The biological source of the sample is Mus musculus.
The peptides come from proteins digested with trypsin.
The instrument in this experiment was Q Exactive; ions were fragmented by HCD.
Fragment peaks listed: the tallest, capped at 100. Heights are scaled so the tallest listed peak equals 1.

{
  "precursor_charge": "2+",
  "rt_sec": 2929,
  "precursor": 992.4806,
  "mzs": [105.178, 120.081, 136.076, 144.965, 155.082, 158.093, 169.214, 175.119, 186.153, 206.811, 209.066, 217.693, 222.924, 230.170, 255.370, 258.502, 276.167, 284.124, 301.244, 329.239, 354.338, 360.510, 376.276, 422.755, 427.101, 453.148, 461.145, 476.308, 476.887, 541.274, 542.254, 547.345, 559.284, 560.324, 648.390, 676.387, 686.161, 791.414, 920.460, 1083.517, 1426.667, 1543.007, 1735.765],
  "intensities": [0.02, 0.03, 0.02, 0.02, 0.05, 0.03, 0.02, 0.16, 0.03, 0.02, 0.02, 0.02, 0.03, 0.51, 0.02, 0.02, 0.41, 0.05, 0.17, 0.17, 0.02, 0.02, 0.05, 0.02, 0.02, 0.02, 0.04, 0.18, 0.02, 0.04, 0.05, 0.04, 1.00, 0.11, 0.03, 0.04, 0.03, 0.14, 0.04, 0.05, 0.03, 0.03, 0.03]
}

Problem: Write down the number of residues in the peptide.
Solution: Number of residues: 16.

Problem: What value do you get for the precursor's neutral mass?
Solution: The calculation (m/z − 1.00728) × 2 returns 1982.947 Da.

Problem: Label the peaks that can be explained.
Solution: 175.119: y1; 276.167: y2; 559.284: y5; 329.239: b1; 476.308: b2; 547.345: b3; 676.387: b4; 791.414: b5; 920.460: b6; 1083.517: b7; 158.093: y1-NH3; 541.274: y5-H2O; 542.254: y5-NH3; 301.244: a1; 648.390: a4; 155.082: PG internal; 284.124: PGE internal; 120.081: imm. F; 136.076: imm. Y; 230.170: cleaved tag

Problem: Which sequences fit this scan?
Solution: [+229.1629]-VFAEN[+0.9840]EYGIGDPGETR (99%)

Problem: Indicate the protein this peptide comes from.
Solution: Titin (Ttn, A2ASS6), residues 21649 to 21664.

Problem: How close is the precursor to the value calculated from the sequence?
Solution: The theoretical value, m/z 992.4785, yields a relative error of +2.1 ppm.